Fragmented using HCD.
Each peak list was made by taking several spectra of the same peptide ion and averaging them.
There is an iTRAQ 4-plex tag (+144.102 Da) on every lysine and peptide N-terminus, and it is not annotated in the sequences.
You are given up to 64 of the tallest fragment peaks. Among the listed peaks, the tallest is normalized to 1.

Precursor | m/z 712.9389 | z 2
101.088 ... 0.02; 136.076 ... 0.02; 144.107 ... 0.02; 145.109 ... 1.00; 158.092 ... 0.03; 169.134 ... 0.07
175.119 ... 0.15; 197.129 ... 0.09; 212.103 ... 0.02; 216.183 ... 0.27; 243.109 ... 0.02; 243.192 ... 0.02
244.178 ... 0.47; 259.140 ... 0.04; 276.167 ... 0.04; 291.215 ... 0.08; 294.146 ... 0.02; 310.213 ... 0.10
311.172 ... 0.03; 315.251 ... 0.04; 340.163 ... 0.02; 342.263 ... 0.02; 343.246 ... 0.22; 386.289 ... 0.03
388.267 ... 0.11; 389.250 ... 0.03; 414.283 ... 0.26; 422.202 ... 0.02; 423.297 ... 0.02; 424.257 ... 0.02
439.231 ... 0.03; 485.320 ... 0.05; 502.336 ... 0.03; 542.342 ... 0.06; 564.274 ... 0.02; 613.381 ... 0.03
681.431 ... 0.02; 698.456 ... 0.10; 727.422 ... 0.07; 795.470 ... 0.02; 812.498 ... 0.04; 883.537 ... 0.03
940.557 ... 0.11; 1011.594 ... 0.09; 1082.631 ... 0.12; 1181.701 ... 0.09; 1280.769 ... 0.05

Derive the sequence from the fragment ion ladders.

For the precursor at m/z 712.9389 in charge state 2+, the neutral mass is 1423.863 Da.

Stepping through the y ions from the C-terminus, beginning from water plus a proton (19.018):
y1 175.119: +156.101 = R
y2 276.167: +101.048 = T
y3 389.250: +113.083 = L/I
y4 502.336: +113.086 = L/I
y6 698.456: +196.120 = a gap (could be P + V, in either order)
y7 812.498: +114.042 = N
y8 883.537: +71.039 = A
y9 940.557: +57.020 = G
y10 1011.594: +71.037 = A
y11 1082.631: +71.037 = A
y12 1181.701: +99.070 = V
What remains between the final y ion and the whole peptide (MH+)? 243.17 = V with the terminal +144.10

Reading the b ions from the N-terminus, with a proton (1.007) as the start:
b1 244.178: +243.171 = V with the terminal +144.10
b2 343.246: +99.068 = V
b3 414.283: +71.037 = A
b4 485.320: +71.037 = A
b5 542.342: +57.022 = G
b6 613.381: +71.039 = A
b7 727.422: +114.041 = N

Together the steps give VVAAGAN[196.120]LLTR, with each open stretch written as its mass. Any L could be I.

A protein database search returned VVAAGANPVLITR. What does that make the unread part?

196.120: PV, 196.121 by calculation
Calculated mass 1423.863 Da; observed 1423.863 Da.

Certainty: very high, 99%
Peaks accounted for: 145.109 = cleaved tag; 158.092 = y1-NH3; 169.134 = int(PV-CO); 175.119 = y1; 197.129 = int(PV); 212.103 = int(NP); 216.183 = a1; 243.109 = int(GAN); 244.178 = b1; 259.140 = y2-NH3; 276.167 = y2; 310.213 = int(PVL); 311.172 = int(NPV); 315.251 = a2; 340.163 = int(GANP); 343.246 = b2; 386.289 = a3; 389.250 = y3; 414.283 = b3; 423.297 = int(PVLI); 424.257 = int(NPVL); 485.320 = b4; 502.336 = y4; 542.342 = b5; 613.381 = b6; 681.431 = y6-NH3; 698.456 = y6; 727.422 = b7; 795.470 = y7-NH3; 812.498 = y7; 883.537 = y8; 940.557 = y9; 1011.594 = y10; 1082.631 = y11; 1181.701 = y12